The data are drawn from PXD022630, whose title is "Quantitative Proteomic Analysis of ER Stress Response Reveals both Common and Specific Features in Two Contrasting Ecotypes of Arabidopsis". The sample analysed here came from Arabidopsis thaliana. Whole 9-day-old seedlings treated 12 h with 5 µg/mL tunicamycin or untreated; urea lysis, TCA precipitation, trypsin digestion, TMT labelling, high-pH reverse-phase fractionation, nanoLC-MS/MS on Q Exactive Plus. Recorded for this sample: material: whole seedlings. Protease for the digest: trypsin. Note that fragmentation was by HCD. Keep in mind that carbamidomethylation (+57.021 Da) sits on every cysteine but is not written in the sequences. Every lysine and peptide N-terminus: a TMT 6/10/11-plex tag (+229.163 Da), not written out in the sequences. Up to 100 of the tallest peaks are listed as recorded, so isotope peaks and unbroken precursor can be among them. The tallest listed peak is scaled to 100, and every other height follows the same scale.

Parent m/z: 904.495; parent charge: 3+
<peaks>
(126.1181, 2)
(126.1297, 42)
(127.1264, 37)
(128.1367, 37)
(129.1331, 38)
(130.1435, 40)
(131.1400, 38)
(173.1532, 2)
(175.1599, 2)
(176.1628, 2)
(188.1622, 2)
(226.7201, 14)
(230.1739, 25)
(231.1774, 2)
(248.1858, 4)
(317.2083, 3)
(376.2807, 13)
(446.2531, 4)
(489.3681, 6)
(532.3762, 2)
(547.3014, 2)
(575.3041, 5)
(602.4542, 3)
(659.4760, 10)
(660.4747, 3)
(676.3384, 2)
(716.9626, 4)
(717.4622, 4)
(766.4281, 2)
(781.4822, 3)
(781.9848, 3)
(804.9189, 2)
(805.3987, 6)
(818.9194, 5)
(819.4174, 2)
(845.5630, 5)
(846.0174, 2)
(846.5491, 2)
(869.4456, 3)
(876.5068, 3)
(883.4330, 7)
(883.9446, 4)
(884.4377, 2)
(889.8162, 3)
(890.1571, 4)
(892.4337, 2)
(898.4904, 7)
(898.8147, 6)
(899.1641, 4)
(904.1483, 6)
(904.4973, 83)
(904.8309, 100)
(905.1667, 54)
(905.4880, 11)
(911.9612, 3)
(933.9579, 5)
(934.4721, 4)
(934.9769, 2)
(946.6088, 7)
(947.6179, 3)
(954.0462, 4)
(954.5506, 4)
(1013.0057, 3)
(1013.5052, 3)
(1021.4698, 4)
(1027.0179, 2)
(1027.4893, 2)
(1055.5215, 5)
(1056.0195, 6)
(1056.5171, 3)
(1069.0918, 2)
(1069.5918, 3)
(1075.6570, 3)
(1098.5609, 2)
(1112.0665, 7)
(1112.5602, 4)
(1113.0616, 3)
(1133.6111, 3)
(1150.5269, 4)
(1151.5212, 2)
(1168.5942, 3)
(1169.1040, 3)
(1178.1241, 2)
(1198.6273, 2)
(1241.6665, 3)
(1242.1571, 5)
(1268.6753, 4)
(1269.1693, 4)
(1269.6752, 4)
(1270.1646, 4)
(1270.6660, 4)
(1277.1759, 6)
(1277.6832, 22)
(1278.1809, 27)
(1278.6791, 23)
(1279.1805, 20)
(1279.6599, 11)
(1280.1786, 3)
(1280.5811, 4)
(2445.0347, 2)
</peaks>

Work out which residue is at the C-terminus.
K (lysine).

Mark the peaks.
- 376.2807: y1
- 489.3681: y2
- 602.4542: y3
- 659.4760: y4
- 845.5630: y5
- 946.6088: y6
- 1075.6570: y7
- 716.9626: y8(2+)
- 781.4822: y9(2+)
- 846.0174: y10(2+)
- 954.0462: y12(2+)
- 1069.0918: y14(2+)
- 1133.6111: y15(2+)
- 317.2083: b1
- 446.2531: b2
- 575.3041: b3
- 676.3384: b4
- 805.3987: b5
- 892.4337: b6
- 1021.4698: b7
- 1150.5269: b8
- 818.9194: b10(2+)
- 883.4330: b11(2+)
- 933.9579: b12(2+)
- 1027.0179: b13(2+)
- 1055.5215: b14(2+)
- 1112.0665: b15(2+)
- 1168.5942: b16(2+)
- 547.3014: a3
- 898.4904: parent-H2O(3+)
- 904.4973: parent(3+)
- 230.1739: tag ion
- 126.1181: reporter ion
- 126.1297: reporter ion
- 127.1264: reporter ion
- 128.1367: reporter ion
- 129.1331: reporter ion
- 130.1435: reporter ion
- 131.1400: reporter ion
- 231.1774: tag ion 13C
- 660.4747: y4 13C
- 717.4622: y8(2+) 13C
- 781.9848: y9(2+) 13C
- 819.4174: b10(2+) 13C
- 883.9446: b11(2+) 13C
- 884.4377: b11(2+) 13C2
- 898.8147: parent-H2O(3+) 13C
- 899.1641: parent-H2O(3+) 13C2
- 904.8309: parent(3+) 13C
- 905.1667: parent(3+) 13C2
- 905.4880: parent(3+) 13C3
- 934.4721: b12(2+) 13C
- 934.9769: b12(2+) 13C2
- 947.6179: y6 13C
- 954.5506: y12(2+) 13C
- 1056.0195: b14(2+) 13C
- 1056.5171: b14(2+) 13C2
- 1069.5918: y14(2+) 13C
- 1112.5602: b15(2+) 13C
- 1113.0616: b15(2+) 13C2
- 1151.5212: b8 13C
- 1169.1040: b16(2+) 13C

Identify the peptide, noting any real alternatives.
  SEETESEEEKETWGLLK: near certain

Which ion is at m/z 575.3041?
m/z 575.3041 is labelled b3, which refers to the first 3 residues (SEE), charge 1+.

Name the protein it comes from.
Protein transport protein SEC31 homolog B (SEC31B, Q8L611), residues 431 to 447; it is shared, with other genes numbering 4.